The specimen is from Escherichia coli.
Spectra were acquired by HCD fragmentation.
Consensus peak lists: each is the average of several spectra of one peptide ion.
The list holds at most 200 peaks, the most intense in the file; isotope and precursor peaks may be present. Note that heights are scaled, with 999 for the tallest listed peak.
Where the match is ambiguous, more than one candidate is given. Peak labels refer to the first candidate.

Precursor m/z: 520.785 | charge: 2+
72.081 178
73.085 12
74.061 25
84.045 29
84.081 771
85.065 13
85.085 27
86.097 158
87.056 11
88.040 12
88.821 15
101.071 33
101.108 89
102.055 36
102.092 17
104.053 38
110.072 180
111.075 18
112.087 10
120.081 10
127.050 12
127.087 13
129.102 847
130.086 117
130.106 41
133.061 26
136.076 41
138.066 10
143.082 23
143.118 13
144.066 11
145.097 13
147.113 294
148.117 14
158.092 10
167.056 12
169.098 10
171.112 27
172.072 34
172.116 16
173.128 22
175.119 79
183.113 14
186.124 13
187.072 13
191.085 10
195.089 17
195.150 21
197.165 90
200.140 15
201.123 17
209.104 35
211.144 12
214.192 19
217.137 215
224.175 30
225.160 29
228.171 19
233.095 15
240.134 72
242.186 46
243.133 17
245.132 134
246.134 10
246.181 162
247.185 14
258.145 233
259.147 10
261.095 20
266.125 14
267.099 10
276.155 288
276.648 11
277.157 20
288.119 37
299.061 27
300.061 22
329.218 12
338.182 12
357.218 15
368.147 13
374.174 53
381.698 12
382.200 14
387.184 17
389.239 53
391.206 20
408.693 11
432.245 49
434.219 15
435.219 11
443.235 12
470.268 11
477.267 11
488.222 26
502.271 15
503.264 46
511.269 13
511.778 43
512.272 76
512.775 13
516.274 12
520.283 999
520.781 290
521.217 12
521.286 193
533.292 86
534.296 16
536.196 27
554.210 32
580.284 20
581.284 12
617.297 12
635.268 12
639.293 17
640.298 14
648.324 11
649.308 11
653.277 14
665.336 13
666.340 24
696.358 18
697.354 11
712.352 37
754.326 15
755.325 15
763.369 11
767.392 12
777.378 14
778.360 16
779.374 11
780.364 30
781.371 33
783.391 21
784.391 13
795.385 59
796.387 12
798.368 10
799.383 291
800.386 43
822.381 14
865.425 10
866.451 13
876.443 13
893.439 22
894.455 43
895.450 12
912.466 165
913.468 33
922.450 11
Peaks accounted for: 147.113 is y1 +K, 246.181 is y2 +V, 432.245 is y4 +GE, 533.292 is y5 +T, 696.358 is y6 +Y, 799.383 is y7 +S[Oxidation], 912.466 is y8 +L, 242.186 is b2 +KL, 666.340 is b6, 795.385 is b7 +E, 894.455 is b8 +V, 129.102 is y1-H2O, 130.086 is y1-NH3, 228.171 is y2-H2O, 357.218 is y3-H2O, 258.145 is y5-H2O++, 781.371 is y7-H2O, 224.175 is b2-H2O, 225.160 is b2-NH3, 777.378 is b7-H2O, 778.360 is b7-NH3, 876.443 is b8-H2O, 101.108 is a1, 214.192 is a2, 767.392 is a7, 866.451 is a8, 511.778 is p-H2O++, 512.272 is p-NH3++, 520.781 is p++, 288.119 is internal TGE, 368.147 is internal S[Oxidation]YT, 387.184 is internal TGEV, 72.081 is immonium V, 74.061 is immonium T, 84.045 is immonium E-H2O, 84.081 is immonium K-NH3, 86.097 is immonium L/I, 102.055 is immonium E, 136.076 is immonium Y, 73.085 is immonium V isotope, 85.085 is immonium K-NH3 isotope, 130.106 is y1-H2O isotope, 148.117 is y1 isotope, 247.185 is y2 isotope, 512.775 is p-NH3++ isotope, 521.286 is p++ isotope, 534.296 is y5 isotope, 697.354 is y6 isotope, 779.374 is b7-NH3 isotope, 796.387 is b7 isotope, 800.386 is y7 isotope, 895.450 is b8 isotope, 913.468 is y8 isotope
Suggested sequence: KLS[Oxidation]YTGEVK (99%)
Molecular formula: C46H77N11O16 | Explained intensity: 58% | Backbone bonds with an ion: 8 of 8 | From protein: Transaldolase B (talB, P0A870) | Species: Escherichia coli